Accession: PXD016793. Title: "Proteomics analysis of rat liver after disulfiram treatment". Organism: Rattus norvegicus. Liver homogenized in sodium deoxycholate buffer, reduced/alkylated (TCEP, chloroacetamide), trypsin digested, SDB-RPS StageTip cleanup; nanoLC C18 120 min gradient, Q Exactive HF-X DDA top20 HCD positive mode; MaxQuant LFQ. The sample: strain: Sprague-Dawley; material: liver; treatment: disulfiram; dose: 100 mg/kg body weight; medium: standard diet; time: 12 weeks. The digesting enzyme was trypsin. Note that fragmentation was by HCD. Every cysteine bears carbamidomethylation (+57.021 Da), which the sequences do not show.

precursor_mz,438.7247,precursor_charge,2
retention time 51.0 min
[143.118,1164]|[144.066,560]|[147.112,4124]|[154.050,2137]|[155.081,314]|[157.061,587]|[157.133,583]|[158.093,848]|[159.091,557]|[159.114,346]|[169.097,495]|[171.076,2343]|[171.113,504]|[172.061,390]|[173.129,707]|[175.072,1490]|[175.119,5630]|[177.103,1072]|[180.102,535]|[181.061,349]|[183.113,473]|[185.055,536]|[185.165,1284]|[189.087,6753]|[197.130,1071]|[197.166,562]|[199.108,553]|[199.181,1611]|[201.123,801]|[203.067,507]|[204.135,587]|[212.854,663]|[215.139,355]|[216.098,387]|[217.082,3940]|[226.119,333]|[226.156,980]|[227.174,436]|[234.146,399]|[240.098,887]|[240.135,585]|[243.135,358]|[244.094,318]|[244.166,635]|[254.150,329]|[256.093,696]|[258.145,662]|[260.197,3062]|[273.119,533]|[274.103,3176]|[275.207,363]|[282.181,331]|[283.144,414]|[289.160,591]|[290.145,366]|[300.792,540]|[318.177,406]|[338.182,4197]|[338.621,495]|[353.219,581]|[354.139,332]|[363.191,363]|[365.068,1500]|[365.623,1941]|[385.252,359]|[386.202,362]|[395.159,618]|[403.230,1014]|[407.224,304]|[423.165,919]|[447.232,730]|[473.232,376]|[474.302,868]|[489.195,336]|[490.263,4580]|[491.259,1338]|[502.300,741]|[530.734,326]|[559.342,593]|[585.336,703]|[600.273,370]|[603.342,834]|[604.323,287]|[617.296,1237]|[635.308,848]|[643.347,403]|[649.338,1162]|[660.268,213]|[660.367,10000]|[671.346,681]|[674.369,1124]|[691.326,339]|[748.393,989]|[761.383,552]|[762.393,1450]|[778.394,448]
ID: SEGLSLDR (0.99)
Molecular formula: C35H61N11O15
Mass error: -0.0 ppm
Cleavages seen: 6 of 7
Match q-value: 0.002
What each peak is: y1 = 175.119, y2 = 290.145, y3 = 403.230, y4 = 490.263, y5 = 603.342, y6 = 660.367, b2 = 217.082, b3 = 274.103, y1-17 = 158.093, y2-17 = 273.119, y3-17 = 386.202, y4-17 = 473.232, y5-18 = 585.336, b3-18 = 256.093, a2 = 189.087, internal GLS-18 = 240.135, internal GLS = 258.145